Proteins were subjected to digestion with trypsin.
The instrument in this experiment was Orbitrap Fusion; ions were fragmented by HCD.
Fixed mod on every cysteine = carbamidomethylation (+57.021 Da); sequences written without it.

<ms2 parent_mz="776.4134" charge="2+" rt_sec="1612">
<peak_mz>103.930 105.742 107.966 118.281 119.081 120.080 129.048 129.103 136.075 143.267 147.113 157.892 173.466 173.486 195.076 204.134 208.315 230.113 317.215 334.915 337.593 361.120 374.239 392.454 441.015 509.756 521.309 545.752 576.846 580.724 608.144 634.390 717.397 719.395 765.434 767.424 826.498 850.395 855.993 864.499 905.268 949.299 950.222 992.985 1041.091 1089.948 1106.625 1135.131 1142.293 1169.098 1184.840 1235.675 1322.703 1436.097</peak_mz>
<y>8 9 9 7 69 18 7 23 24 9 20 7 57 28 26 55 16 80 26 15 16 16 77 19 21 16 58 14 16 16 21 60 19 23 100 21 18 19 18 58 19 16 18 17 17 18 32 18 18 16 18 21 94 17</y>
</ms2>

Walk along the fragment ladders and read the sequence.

The precursor ion at m/z 776.4134 carries charge 2+, so its neutral mass is 1550.812 Da.

The y-ion series, read from the C-terminus, with a start of 19.018 (water plus a proton):
y1 147.113: +128.095 = K
y2 204.134: +57.021 = G
y3 317.215: +113.081 = L/I
y4 374.239: +57.024 = G
y5 521.309: +147.070 = F
y6 634.390: +113.081 = L/I
y7 765.434: +131.044 = M
y8 864.499: +99.065 = V
y(n) 1106.625: +242.126 = maybe E + L/I, or K + N; order not shown
y(n) 1235.675: +129.050 = E
y(n) 1322.703: +87.028 = S
Difference between MH+ and the last y ion: 229.12 = maybe Q + T; order not shown

Reading, N- to C-terminus: {229.12}SE{242.126}VMLFGLGK (unresolved stretches are given as masses). Any L could be I.

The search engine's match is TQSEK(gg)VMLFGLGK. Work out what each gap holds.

TQ accounts for the 229.12 gap (calc. 229.106).
K(gg) accounts for the 242.126 gap (calc. 242.138).
Total: 1550.813 Da calculated, 1550.812 Da from the precursor.

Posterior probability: 99%
Fragment annotation: 120.080 -> imm. F; 129.103 -> y(1)-H2O; 147.113 -> y(1); 204.134 -> y(2); 230.113 -> b(2); 317.215 -> y(3); 374.239 -> y(4); 521.309 -> y(5); 634.390 -> y(6); 765.434 -> y(7); 864.499 -> y(8); 1106.625 -> y(9); 1235.675 -> y(10); 1322.703 -> y(11)